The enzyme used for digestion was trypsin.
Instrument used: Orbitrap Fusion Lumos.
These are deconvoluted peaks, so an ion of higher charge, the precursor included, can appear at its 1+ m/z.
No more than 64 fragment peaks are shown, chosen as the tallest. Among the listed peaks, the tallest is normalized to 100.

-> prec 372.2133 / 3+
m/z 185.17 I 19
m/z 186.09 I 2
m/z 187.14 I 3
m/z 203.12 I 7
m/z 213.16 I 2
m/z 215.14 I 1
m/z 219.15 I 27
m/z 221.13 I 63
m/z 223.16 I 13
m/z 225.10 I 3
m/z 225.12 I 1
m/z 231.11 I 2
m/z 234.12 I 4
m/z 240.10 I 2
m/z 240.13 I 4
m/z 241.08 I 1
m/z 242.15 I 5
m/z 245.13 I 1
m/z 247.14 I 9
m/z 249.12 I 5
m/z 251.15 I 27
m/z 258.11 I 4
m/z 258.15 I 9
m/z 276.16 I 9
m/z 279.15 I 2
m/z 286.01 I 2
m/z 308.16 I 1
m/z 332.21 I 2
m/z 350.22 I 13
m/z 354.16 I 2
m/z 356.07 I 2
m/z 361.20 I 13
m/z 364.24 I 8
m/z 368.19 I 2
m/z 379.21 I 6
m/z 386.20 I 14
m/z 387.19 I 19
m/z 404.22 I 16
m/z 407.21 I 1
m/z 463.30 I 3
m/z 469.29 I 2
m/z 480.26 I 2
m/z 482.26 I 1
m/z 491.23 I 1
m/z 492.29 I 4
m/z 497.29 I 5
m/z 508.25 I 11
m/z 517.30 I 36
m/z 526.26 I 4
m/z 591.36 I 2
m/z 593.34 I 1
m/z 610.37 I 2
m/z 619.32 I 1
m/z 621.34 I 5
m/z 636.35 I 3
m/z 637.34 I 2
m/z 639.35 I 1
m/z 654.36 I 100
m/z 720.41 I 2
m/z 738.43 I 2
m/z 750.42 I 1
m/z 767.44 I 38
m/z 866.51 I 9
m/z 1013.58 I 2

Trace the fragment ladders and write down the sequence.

Precursor (3+) at m/z 372.2133: neutral mass 1113.618 Da.

y-ion series, C-terminus onward, starting at 19.018 (water plus a proton):
y2 276.16: +257.14 = a gap that may be E + K, or R + T (this step gives no order)
y3 404.22: +128.06 = Q
y4 517.30: +113.08 = L/I
y5 654.36: +137.06 = H
y6 767.44: +113.08 = L/I
y7 866.51: +99.07 = V
y8 1013.58: +147.07 = F
Subtracting the last y ion from MH+: 101.05 = T

From these steps alone: TFVLHLQ(257.14 Da). I and L are not distinguished.

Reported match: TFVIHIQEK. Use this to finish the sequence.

Gap 257.14 -> EK (257.138)
Whole peptide: calculated 1113.618 Da, measured 1113.618.

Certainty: near certain, 99%
Assignments:
276.16 y2 +EK
404.22 y3 +Q
517.30 y4 +I
654.36 y5 +H
767.44 y6 +I
866.51 y7 +V
1013.58 y8 +F
249.12 b2 +TF
258.15 y2-H2O
386.20 y3-H2O
387.19 y3-NH3
636.35 y5-H2O
637.34 y5-NH3
750.42 y6-NH3
231.11 b2-H2O
221.13 a2
185.17 int VI-CO
213.16 int VI
219.15 int FV-CO
223.16 int IH-CO
240.10 int QE-H2O
242.15 int IQ
247.14 int FV
251.15 int IH
258.11 int QE
350.22 int VIH
364.24 int IHI
379.21 int HIQ
463.30 int VIHI
492.29 int IHIQ
497.29 int FVIH
508.25 int HIQE